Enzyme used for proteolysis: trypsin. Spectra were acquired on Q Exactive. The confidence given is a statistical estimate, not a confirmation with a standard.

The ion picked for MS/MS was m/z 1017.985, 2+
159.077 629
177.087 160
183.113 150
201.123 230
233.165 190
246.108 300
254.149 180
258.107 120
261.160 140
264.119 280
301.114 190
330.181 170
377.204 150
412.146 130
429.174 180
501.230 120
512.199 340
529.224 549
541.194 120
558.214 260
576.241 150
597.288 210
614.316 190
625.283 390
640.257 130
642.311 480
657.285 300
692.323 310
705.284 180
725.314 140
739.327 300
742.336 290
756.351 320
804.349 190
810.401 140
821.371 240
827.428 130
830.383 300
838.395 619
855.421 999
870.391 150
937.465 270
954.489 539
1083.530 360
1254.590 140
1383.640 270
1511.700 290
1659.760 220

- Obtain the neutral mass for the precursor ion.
  Result 2033.955 Da; calc: (m/z − 1.00728) × 2.

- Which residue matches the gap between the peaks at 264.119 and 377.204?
  The observed gap, 113.085, agrees with the residue mass of leucine or isoleucine (L/I), 113.084.

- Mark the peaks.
  177.09 is y2 +AS, 264.12 is y3 +S, 377.20 is y4 +I, 529.22 is b5, 642.31 is b6 +I, 756.35 is b7 +N, 855.42 is b8 +V, 954.49 is b9 +V, 1083.53 is b10 +E, 1254.59 is b12 +GN, 1383.64 is b13 +E, 1511.70 is b14 +Q, 159.08 is y2-H2O, 246.11 is y3-H2O, 512.20 is b5-NH3, 625.28 is b6-NH3, 739.33 is b7-NH3, 838.40 is b8-NH3, 937.47 is b9-NH3, 501.23 is a5, 614.32 is a6, 827.43 is a8, 183.11 is int IS-H2O, 201.12 is int IS, 233.17 is int FI-CO, 258.11 is int EQ, 261.16 is int FI, 301.11 is int EGN, 429.17 is int GNEQ

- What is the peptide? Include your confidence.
  LGEDNINVVEGNEQFISAS
Confidence: confident, 99%

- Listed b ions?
  b5, b6, b7, b8, b9, b10, b12, b13 and b14.

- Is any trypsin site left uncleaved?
  Missed sites: 0.

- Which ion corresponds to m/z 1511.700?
  Identity of m/z 1511.700: b14 - the first 14 residues (LGEDNINVVEGNEQ), charge 1+.